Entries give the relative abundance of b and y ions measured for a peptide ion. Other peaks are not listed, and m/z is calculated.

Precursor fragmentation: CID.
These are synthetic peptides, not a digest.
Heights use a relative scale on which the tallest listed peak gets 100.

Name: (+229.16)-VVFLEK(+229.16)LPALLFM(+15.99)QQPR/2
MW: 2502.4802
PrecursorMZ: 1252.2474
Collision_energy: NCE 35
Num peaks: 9
817.502 12 b5
844.000 12 y12^2
1174.760 62 b6
1216.651 75 y10
1287.844 100 b7
1329.735 25 y11
1569.018 12 b10
1682.102 12 b11
1686.993 12 y12

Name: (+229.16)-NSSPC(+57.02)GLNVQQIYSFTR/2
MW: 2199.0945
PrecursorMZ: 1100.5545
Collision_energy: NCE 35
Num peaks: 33
344.213 20 b1
423.235 4 y3
431.245 39 b2
510.267 23 y4
518.277 55 b3
571.304 5 y9^2
628.325 4 y10^2
673.330 41 y5
684.867 7 y11^2
713.378 7 y12^2
775.361 18 b5
786.414 36 y6
832.382 30 b6
841.920 16 y14^2
885.436 2 y15^2
914.473 32 y7
945.466 62 b7
1042.532 79 y8
1059.509 73 b8
1141.600 39 y9
1158.578 39 b9
1255.643 50 y10
1286.636 32 b10
1368.727 14 y11
1414.695 41 b11
1425.749 20 y12
1527.779 25 b12
1585.779 7 y13
1682.832 100 y14
1690.842 11 b13
1769.864 12 y15
1777.874 2 b14
1856.896 27 y16

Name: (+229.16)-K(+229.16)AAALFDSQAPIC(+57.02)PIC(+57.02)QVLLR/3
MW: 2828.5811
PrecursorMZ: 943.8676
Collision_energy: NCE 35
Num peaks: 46
288.203 1 y2
365.255 2 b3^2
400.773 5 b4^2
401.287 4 y3
457.315 5 b5^2
500.355 3 y4
530.850 8 b6^2
579.810 14 y9^2
587.428 5 b1
588.363 38 b7^2
628.414 3 y5
631.879 13 b8^2
658.465 2 b2
684.878 23 y11^2
695.908 77 b9^2
720.397 16 y12^2
729.502 2 b3
731.427 100 b10^2
779.953 7 b11^2
788.445 12 y6
800.539 4 b4
827.942 2 y14^2
836.495 27 b12^2
885.456 2 y15^2
901.529 5 y7
913.624 6 b5
916.511 28 b13^2
998.582 51 y8
1021.579 8 b15^2
1060.692 4 b6
1101.594 2 b16^2
1122.087 1 y20^2
1158.612 31 y9
1165.624 4 b17^2
1175.719 8 b7
1215.158 10 b18^2
1262.751 5 b8
1271.696 11 y10
1328.242 5 b20^2
1368.749 76 y11
1390.809 9 b9
1439.786 12 y12
1461.847 28 b10
1567.845 1 y13
1654.877 5 y14
1671.983 2 b12

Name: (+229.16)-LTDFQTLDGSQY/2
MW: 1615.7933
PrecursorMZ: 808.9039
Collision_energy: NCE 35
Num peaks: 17
310.140 12 y2
343.254 18 b1
454.193 12 y4
559.329 12 b3
569.220 41 y5
682.304 18 y6
706.397 18 b4
783.352 24 y7
834.456 41 b5
911.411 18 y8
935.504 29 b6
1048.588 100 b7
1058.479 6 y9
1163.615 41 b8
1220.636 18 b9
1274.554 6 y11
1307.668 35 b10

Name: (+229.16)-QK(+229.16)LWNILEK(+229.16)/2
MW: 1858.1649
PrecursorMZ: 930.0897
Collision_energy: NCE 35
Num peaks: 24
358.229 13 b1
376.276 89 y1
423.268 4 y5^2
505.318 45 y2
507.829 15 b4^2
564.850 38 b5^2
572.850 4 y7^2
618.402 51 y3
621.392 9 b6^2
677.934 21 b7^2
715.487 55 b2
731.486 28 y4
742.456 40 b8^2
751.479 40 y8^2
828.571 94 b3
845.529 77 y5
1014.650 30 b4
1031.609 79 y6
1128.693 30 b5
1144.693 51 y7
1241.777 62 b6
1354.861 68 b7
1483.904 100 b8
1501.951 60 y8

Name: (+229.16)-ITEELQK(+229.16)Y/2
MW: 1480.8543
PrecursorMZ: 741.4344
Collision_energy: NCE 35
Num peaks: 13
343.254 99 b1
444.302 36 b2
539.339 79 y2
573.345 78 b3
650.897 58 b7^2
667.398 56 y3
702.387 100 b4
780.482 71 y4
815.471 45 b5
909.524 56 y5
943.530 47 b6
1038.567 26 y6
1139.615 67 y7